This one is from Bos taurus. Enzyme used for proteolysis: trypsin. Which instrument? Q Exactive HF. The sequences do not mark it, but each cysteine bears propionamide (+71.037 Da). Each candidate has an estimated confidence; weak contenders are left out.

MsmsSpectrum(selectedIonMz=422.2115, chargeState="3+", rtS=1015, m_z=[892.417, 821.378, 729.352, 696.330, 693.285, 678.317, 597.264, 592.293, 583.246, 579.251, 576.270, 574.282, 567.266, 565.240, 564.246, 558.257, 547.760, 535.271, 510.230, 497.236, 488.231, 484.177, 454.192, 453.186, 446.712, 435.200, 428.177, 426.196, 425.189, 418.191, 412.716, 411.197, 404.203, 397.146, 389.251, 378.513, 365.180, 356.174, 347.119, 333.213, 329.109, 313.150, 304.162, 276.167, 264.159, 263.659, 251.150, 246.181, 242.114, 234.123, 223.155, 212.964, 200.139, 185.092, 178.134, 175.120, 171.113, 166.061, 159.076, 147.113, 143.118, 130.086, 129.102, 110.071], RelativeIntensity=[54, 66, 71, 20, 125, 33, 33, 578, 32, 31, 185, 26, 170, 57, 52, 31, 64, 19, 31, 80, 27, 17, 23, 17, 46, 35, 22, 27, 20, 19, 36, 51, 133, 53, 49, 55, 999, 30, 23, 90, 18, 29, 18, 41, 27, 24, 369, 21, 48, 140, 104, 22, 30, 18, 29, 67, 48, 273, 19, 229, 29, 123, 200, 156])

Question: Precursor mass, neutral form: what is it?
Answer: In daltons, 1263.613, from (m/z − 1.00728) × 3.

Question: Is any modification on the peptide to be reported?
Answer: No, none to report.

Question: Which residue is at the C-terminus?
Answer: Arginine, i.e. R.

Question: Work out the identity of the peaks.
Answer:
m/z 143.118: a2+
m/z 171.113: b2+
m/z 175.120: y1+
m/z 304.162: y2+
m/z 411.197: y6++
m/z 435.200: y3+
m/z 446.712: y7++
m/z 488.231: y8-H2O++
m/z 497.236: y8++
m/z 547.760: y9++
m/z 564.246: y4+
m/z 567.266: y10-H2O++
m/z 576.270: y10++
m/z 693.285: y5+
m/z 821.378: y6+
m/z 892.417: y7+

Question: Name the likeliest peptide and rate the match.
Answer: LGTTAKEEMER
Reliability: very strong, 99%
Runners-up: -

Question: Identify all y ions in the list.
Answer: y1, y2, y3, y4, y5, y6, y7, y8, y9 and y10.

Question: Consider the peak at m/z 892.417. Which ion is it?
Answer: Peak m/z 892.417 -> y7+: the last 7 residues (AKEEMER), charge 1+.

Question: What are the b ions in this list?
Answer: b2.

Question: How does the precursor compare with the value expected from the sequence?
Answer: The calculated m/z equals 422.2116; accordingly, the error equals -0.2 ppm.